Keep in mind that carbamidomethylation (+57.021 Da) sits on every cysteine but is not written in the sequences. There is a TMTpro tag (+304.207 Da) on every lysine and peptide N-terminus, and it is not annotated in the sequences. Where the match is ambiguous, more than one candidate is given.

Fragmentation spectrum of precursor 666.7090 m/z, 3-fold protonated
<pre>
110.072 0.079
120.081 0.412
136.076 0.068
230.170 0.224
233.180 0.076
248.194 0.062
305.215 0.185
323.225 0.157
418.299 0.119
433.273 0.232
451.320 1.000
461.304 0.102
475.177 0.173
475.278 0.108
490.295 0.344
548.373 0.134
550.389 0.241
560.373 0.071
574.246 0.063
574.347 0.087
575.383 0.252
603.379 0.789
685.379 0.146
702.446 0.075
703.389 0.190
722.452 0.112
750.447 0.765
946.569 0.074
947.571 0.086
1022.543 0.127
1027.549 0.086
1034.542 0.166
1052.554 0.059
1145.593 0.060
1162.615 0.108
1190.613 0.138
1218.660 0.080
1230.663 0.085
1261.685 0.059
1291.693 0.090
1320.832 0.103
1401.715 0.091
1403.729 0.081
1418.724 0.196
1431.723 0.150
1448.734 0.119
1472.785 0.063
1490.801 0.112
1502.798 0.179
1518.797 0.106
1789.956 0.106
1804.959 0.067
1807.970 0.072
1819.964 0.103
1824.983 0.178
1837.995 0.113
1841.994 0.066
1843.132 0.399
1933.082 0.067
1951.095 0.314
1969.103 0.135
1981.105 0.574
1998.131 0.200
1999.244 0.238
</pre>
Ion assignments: 451.320 [y1 +K], 550.389 [y2 +V], 703.389 [y3 +E[Cation:Al]], 1052.554 [y6 +SYV], 433.273 [b1 +Q], 490.295 [b2 +G], 603.379 [b3 +I], 750.447 [b4 +F], 946.569 [b6 +PV], 1448.734 [b10], 685.379 [y3-H2O], 1034.542 [y6-H2O], 1230.663 [y8-H2O], 575.383 [a3], 722.452 [a4], 120.081 [imm F], 136.076 [imm Y], 305.215 [cleaved tag], 947.571 [b6 isotope]
Sequence: QGIFPVSYVEVK plus an aluminium ion in place of three protons (+23.958 Da), site not determined
Conf.: high, 90%
Protein: Sorbin and SH3 domain-containing protein 2 isoform X1 (SORBS2, A0A9F5MUI1) | Precursor neutral mass: 1997.105 Da

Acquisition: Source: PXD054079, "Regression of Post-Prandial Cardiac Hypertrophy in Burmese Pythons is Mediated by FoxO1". The material is from Python bivittatus. Sample details: material: heart ventricle tissue; mixed: pooled feeding timepoints (TMT multiplex). Protein digestion was performed with trypsin. Instrument of acquisition: Q Exactive HF-X. Note that fragments of known charge are reported as if singly charged.